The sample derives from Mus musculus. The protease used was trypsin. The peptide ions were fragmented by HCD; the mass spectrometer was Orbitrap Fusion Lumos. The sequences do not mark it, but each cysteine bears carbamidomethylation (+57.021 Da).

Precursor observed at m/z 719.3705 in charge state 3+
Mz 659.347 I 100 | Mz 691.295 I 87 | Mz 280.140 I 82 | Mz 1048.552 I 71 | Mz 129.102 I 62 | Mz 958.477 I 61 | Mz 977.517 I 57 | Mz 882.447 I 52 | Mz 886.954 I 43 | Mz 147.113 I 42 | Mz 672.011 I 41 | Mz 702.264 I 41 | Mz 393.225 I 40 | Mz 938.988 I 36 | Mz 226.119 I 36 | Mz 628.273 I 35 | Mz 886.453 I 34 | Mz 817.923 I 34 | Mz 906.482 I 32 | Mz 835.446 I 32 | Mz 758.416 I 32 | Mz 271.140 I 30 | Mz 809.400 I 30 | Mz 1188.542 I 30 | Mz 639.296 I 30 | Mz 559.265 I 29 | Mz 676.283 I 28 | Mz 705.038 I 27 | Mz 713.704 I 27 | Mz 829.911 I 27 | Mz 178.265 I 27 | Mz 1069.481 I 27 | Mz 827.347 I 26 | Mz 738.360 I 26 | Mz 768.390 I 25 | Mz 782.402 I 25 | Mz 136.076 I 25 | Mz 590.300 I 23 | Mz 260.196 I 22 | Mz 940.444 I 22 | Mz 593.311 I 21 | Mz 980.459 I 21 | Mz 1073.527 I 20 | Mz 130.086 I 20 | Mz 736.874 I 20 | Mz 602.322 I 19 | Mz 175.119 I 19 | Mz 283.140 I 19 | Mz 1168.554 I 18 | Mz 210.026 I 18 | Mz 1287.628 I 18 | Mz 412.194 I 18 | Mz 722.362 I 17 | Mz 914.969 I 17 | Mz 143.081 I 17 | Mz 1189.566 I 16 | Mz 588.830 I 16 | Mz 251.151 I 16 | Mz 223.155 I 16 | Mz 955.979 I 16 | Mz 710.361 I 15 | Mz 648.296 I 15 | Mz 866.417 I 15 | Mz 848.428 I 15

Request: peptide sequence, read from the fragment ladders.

The neutral mass is 2155.090 Da for the 3+ precursor at m/z 719.3705.

Start at 19.018 (water plus a proton) and follow the y series from the C-terminus:
y1 147.113: +128.095 = K
y2 260.196: +113.083 = L/I
y? 593.311: +333.115 = a gap that could be M(+15.99) + W
y? 722.362: +129.051 = E
y? 835.446: +113.084 = L/I
y? 906.482: +71.036 = A
y? 977.517: +71.035 = A
y? 1048.552: +71.035 = A
Last y ion to MH+: 1107.54 = residues not identified by this step

b ions read from the N-terminal end; the starting point is a proton (1.007):
b2 143.081: +142.074 = maybe A + A
b3 280.140: +137.059 = H
b4 393.225: +113.085 = L/I
b6 639.296: +246.071 = a gap that could be D + M
b7 738.360: +99.064 = V
b8 809.400: +71.040 = A
b9 866.417: +57.017 = G
b10 980.459: +114.042 = N

The complement of y 1048.552 lies 128.09 from b 980.459: K

The steps fix [142.074 Da]HL[246.071 Da]VAGNKAAALE[333.115 Da]LK, where a mass stands for residues that they leave open. Any L could be I.

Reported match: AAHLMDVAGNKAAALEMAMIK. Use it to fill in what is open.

142.074 = AA (calculated 142.074)
246.071 = MD (calculated 246.067)
333.115 = MAM (calculated 333.118)
Total: 2155.095 Da calculated, 2155.090 Da from the precursor.

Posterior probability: 99%
Fragment matches:
129.102: y1-18
130.086: y1-17
143.081: b2
147.113: y1
260.196: y2
280.140: b3
393.225: b4
588.830: y11^2
590.300: b12^2
593.311: y5
639.296: b6
672.011: y19^3
710.361: a7
713.704: precursor-17^3
722.362: y6
738.360: b7
782.402: b16^2
809.400: b8
835.446: y7
866.417: b9
882.447: y17^2
906.482: y8
938.988: y18^2
940.444: b19-17^2
977.517: y9
980.459: b10
1048.552: y10